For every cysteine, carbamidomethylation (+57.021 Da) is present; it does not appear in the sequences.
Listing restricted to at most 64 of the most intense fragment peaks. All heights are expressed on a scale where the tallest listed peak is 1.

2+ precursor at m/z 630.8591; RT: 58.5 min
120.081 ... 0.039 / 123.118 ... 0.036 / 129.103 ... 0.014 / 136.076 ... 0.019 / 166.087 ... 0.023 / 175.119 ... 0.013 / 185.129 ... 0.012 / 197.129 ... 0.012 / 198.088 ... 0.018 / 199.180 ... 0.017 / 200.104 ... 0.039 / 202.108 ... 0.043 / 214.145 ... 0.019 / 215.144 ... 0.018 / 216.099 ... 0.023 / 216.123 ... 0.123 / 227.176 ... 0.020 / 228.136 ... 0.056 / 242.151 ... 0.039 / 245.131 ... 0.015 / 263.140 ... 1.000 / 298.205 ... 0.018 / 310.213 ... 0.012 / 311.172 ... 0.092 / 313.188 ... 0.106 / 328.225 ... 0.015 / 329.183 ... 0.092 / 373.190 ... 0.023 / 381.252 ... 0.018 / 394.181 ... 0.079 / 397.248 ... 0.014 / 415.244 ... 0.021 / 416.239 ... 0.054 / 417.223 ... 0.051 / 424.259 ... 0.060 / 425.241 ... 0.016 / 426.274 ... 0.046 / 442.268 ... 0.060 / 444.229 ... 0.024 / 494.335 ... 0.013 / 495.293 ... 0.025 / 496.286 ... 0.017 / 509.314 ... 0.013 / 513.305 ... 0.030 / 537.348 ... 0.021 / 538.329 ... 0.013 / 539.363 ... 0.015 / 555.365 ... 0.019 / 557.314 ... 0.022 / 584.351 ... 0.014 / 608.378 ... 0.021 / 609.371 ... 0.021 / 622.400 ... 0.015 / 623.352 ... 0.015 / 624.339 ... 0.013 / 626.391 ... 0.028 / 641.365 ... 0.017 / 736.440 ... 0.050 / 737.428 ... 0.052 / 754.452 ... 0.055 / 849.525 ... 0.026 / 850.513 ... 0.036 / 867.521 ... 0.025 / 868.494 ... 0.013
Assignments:
y1: 166.087
y2: 263.140
y3: 394.181
b2: 228.136
b3: 329.183
b4: 442.268
b6: 626.391
b7: 754.452
y2-H2O: 245.131
b3-H2O: 311.172
b4-H2O: 424.259
b4-NH3: 425.241
b5-H2O: 537.348
b5-NH3: 538.329
b6-H2O: 608.378
b7-H2O: 736.440
b7-NH3: 737.428
b8-H2O: 849.525
b8-NH3: 850.513
int. LA: 185.129
int. NT-H2O: 198.088
int. IL-CO: 199.180
int. AQ: 200.104
int. NT: 216.099
int. IL: 227.176
int. QI: 242.151
int. TIL-H2O: 310.213
int. LAQ: 313.188
int. TIL: 328.225
int. QIM: 373.190
int. ILAQ: 426.274
int. AQIM: 444.229
imm. F: 120.081
Peptide candidates:
* LNTILAQIMPF	secure, 98%
Monoisotopic mass: 1259.6948 Da
Precursor error: +7.0 ppm
Bond coverage: 8 of 10
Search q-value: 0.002
Species: Homo sapiens
Precursor neutral mass: 1259.704 Da
Specificity: one end was not made by the enzyme
Residues the ladder does not order: L1-N2, L5-A6

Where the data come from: organism=Homo sapiens. The peptides result from digestion with trypsin. Instrument: Q Exactive (fragmentation by HCD).